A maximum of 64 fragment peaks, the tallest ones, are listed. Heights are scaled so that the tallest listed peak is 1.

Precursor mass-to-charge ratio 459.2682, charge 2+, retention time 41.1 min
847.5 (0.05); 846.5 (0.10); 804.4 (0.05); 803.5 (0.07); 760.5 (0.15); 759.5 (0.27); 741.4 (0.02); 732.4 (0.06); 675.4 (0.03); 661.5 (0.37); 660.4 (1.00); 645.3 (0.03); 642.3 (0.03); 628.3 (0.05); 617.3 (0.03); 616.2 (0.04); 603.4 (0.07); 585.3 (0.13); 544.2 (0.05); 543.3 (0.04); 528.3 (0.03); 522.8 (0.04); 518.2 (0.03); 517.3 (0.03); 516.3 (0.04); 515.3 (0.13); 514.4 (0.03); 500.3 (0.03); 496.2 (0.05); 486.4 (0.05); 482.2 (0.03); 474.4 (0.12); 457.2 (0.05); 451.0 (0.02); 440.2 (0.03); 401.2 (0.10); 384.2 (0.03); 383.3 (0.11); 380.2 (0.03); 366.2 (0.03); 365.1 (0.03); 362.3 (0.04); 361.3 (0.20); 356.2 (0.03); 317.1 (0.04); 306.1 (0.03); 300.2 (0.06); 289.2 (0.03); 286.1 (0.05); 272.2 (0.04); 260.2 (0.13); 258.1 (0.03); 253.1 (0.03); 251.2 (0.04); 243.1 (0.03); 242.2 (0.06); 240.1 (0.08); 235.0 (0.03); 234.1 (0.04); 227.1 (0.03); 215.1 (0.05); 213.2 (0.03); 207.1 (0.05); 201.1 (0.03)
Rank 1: ASVGEITLK
Probability: 99%
Also possible: none
Mass error: -1.2 ppm; Share of listed intensity explained: 58%; Backbone bonds with an ion: 7 of 8; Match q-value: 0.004; Termini: one end was not made by the enzyme
Assigned peaks:
mz,ion
260.2,y2
361.3,y3
474.4,y4
603.4,y5
660.4,y6
759.5,y7
846.5,y8
258.1,b3
242.2,y2-H2O
585.3,y5-H2O
240.1,b3-H2O
362.3,y3 isotope
661.5,y6 isotope
760.5,y7 isotope
847.5,y8 isotope

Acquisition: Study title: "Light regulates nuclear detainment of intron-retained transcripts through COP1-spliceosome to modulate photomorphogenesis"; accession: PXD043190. The sample originates from Arabidopsis thaliana. The proteins were cleaved with trypsin. Measured on Orbitrap Fusion (HCD). Fragment m/z values are accurate only to about 0.5.